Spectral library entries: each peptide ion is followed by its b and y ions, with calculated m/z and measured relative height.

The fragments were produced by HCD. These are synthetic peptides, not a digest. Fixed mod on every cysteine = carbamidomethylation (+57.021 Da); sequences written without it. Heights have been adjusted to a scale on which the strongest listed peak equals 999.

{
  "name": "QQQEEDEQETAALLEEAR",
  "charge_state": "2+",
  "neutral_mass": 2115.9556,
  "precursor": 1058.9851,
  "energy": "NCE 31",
  "peaks": [[175.119,287,"y1"],[246.156,578,"y2"],[257.124,494,"b2"],[375.199,487,"y3"],[385.183,177,"b3"],[504.241,778,"y4"],[514.226,62,"b4"],[617.325,887,"y5"],[643.268,27,"b5"],[730.409,699,"y6"],[758.295,26,"b6"],[801.446,811,"y7"],[872.484,612,"y8"],[887.338,60,"b7"],[973.531,999,"y9"],[1015.396,23,"b8"],[1102.574,877,"y10"],[1144.439,15,"b9"],[1230.632,705,"y11"],[1245.487,21,"b10"],[1359.675,566,"y12"],[1474.702,726,"y13"],[1603.745,470,"y14"],[1732.787,352,"y15"],[1860.846,179,"y16"]]
}

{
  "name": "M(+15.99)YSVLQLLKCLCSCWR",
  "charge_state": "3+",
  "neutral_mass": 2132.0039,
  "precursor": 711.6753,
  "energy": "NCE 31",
  "peaks": [[175.119,999,"y1"],[311.106,445,"b2"],[398.138,185,"b3"],[585.254,337,"y8²⁺"],[608.261,226,"y4"],[641.796,188,"y9²⁺"],[683.367,280,"b11²⁺"],[698.338,233,"y10²⁺"],[762.368,183,"y11²⁺"],[768.292,450,"y5"],[818.910,465,"y12²⁺"],[851.433,96,"b7"],[868.444,275,"y13²⁺"],[881.376,367,"y6"],[911.960,535,"y14²⁺"],[964.517,247,"b8"],[993.492,263,"y15²⁺"],[1041.406,771,"y7"],[1169.501,397,"y8"],[1282.585,271,"y9"],[1395.669,209,"y10"]]
}

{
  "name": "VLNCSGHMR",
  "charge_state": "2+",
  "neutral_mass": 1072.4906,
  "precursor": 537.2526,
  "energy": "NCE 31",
  "peaks": [[175.119,85,"y1"],[213.160,194,"b2"],[306.159,53,"y2"],[327.203,46,"b3"],[374.155,75,"y6²⁺"],[431.176,387,"y7²⁺"],[443.218,43,"y3"],[487.718,307,"y8²⁺"],[500.240,129,"y4"],[587.272,274,"y5"],[747.302,310,"y6"],[768.346,23,"b7"],[861.345,999,"y7"],[974.430,130,"y8"]]
}

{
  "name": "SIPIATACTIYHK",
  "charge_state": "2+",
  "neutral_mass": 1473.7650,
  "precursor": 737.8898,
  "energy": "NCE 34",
  "peaks": [[147.113,328,"y1"],[201.123,137,"b2"],[284.172,348,"y2"],[447.235,74,"y3"],[637.832,250,"y11²⁺"],[821.397,100,"y6"],[892.435,87,"y7"],[993.482,326,"y8"],[1064.519,999,"y9"],[1177.603,119,"y10"],[1274.656,154,"y11"]]
}